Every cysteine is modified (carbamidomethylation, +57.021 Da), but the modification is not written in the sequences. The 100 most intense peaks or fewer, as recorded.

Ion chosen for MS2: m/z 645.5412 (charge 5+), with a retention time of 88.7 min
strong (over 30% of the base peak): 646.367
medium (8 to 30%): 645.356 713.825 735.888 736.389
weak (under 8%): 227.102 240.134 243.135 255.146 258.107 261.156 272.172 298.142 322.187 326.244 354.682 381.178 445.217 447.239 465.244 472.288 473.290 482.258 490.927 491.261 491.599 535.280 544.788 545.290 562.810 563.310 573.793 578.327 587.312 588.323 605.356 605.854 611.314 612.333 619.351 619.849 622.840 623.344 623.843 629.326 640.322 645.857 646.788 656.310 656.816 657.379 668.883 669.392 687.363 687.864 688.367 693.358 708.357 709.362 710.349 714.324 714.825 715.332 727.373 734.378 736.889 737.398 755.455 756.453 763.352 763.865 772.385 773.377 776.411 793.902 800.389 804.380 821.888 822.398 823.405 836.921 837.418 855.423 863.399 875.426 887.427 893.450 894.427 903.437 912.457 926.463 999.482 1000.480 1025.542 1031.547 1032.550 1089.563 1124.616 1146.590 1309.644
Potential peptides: {"VLLYHKPSGEIVSQSDPEGRPTVFDSLPR": 0.99}
PTMs: none | Molecular formula: C144H227N39O45 | Calculated mass: 3222.6673 Da | Bond coverage: 14 of 28 | Protein match: Pseudouridine synthase (Rmet_2034, Q1LLR3) | Position in protein: 298-326 | Protein's organism: Cupriavidus metallidurans | Order not shown by the fragments: V1-L3, H5-E10, S13-Q14, S15-D16, G19-R20, P21-V23, S26-L27, P28-R29
Fragment annotation: 255.146 (y2-NH3), 272.172 (y2), 326.244 (b3), 472.288 (y4), 473.290 (y4 M+1), 490.927 (y13^3), 491.261 (y13^3 M+1), 491.599 (y13^3 M+2), 562.810 (b10^2), 563.310 (b10^2 M+1), 587.312 (y5), 619.351 (b11^2), 619.849 (b11^2 M+1), 622.840 (y11^2), 623.344 (y11^2 M+1), 623.843 (y11^2 M+2), 668.883 (b12^2), 687.363 (y12^2), 687.864 (y12^2 M+1), 688.367 (y12^2 M+2), 727.373 (y13-NH3^2), 734.378 (y6), 735.888 (y13^2), 736.389 (y13^2 M+1), 736.889 (y13^2 M+2), 836.921 (y15^2), 837.418 (y15^2 M+1), 912.457 (y25^3), 1031.547 (y9), 1032.550 (y9 M+1), 1124.616 (b10)

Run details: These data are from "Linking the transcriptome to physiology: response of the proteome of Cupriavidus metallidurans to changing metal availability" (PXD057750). The analysed material came from Cupriavidus metallidurans CH34. Conditions of this sample: medium: Tris-buffered mineral salt medium with sodium gluconate. Enzyme used for proteolysis: trypsin. Fragmentation by HCD; spectra measured on Orbitrap Exploris 480.